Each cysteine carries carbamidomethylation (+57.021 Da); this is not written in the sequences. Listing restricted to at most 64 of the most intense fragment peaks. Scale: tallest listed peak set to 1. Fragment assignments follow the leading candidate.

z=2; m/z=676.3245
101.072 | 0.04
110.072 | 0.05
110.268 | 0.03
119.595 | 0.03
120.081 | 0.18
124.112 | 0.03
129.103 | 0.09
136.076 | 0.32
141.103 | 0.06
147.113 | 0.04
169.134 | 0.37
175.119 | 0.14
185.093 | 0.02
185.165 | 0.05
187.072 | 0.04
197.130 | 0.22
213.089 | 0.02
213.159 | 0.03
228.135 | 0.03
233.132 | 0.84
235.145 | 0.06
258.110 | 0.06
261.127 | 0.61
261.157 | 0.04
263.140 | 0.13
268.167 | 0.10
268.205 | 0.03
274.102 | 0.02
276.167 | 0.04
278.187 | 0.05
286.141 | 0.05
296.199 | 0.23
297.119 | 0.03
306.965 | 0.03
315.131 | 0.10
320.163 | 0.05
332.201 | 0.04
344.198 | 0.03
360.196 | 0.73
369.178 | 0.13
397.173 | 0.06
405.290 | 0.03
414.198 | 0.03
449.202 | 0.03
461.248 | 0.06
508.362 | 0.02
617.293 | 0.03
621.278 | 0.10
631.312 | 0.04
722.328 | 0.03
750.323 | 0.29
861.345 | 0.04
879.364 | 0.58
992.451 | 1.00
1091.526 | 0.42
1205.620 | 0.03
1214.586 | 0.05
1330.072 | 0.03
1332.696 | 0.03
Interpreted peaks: 175.12 y1; 276.17 y2; 461.25 y4; 621.28 y5; 750.32 y6; 879.36 y7; 992.45 y8; 1091.53 y9; 261.13 b2; 360.20 b3; 197.13 b2-CH4SO; 296.20 b3-CH4SO; 233.13 a2; 332.20 a3; 185.17 LV-CO internal; 213.16 LV internal
Best match: M(ox)LVIEECANTR (very strong, 99%)
Mods: oxidation on M1; Monoisotopic mass: 1350.6272 Da; Error: +5.4 ppm; Backbone bonds with an ion: 8 of 10; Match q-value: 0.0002; From protein: T-complex protein 1 subunit epsilon (SMACR_06155, A0A8S8ZFU0); Position in protein: 376-386

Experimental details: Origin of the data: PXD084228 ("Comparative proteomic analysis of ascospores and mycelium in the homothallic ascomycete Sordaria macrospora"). Sample species: Sordaria macrospora. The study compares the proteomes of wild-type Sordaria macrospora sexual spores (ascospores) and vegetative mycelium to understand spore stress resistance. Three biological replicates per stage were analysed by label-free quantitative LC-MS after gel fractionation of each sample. The sample: genotype: wild type; medium: SWG medium. Protein digestion was performed with trypsin. Fragment spectra were generated by HCD and measured on Q Exactive HF.